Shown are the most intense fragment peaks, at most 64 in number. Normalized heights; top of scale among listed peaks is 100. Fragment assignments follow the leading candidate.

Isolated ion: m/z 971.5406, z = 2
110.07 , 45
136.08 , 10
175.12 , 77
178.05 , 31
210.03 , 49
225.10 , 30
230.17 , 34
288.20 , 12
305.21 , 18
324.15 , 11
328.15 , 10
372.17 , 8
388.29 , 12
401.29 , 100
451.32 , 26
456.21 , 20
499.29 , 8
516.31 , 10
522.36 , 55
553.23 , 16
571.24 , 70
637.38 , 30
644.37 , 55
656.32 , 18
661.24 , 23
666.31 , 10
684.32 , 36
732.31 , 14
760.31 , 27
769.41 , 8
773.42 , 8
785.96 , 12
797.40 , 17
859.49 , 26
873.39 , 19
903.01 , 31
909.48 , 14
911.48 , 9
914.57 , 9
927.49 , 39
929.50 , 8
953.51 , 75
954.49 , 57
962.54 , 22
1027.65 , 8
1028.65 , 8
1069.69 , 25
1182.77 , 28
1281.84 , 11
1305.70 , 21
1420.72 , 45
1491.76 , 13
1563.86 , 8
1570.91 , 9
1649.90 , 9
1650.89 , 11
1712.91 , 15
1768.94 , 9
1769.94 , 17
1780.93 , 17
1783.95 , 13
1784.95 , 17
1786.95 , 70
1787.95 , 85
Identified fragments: {"451.32": "y1", "522.36": "y2", "637.38": "y3", "1069.69": "y4", "1182.77": "y5", "1281.84": "y6", "1570.91": "y8", "785.96": "y8^2", "859.49": "y9^2", "903.01": "y10^2", "225.10": "b2", "372.17": "b3", "661.24": "b5", "760.31": "b6", "873.39": "b7", "1305.70": "b8", "1420.72": "b9", "1491.76": "b10", "732.31": "a6", "962.54": "precursor-H2O^2", "110.07": "imm. H", "305.21": "whole tag"}
Leading candidate: HSFC[Carbamidomethyl]EVLK[TMTpro]DAK[TMTpro]
Probability correct: 0.99
Could also be: n/a
Chemical formula: C74[13C]14H142N18[15N]4O24S; Error: +1.4 ppm; Bonds covered: 9 of 10; Species: Mus musculus; Observed mass: 1941.067 Da; Stretches of unproven order: C4-E5

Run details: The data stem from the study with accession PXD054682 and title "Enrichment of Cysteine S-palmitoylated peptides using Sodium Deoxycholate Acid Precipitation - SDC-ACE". Species in the dataset: Acyrthosiphon pisum and Mus musculus. Sample details: material: tissue membrane protein fraction (pooled TMT mix of six tissues); tmt channels: kidney, heart, brain, liver, brown adipose tissue, white adipose tissue (2 replicates each), tissue mixture; extract: SDC-ACE enriched de-palmitoylated peptides; method: TMTpro labelling, high pH RP fractionation, Orbitrap Exploris 480, HCD; fraction: high pH fraction 05. Proteolysis was carried out with trypsin. The method of fragmentation was HCD.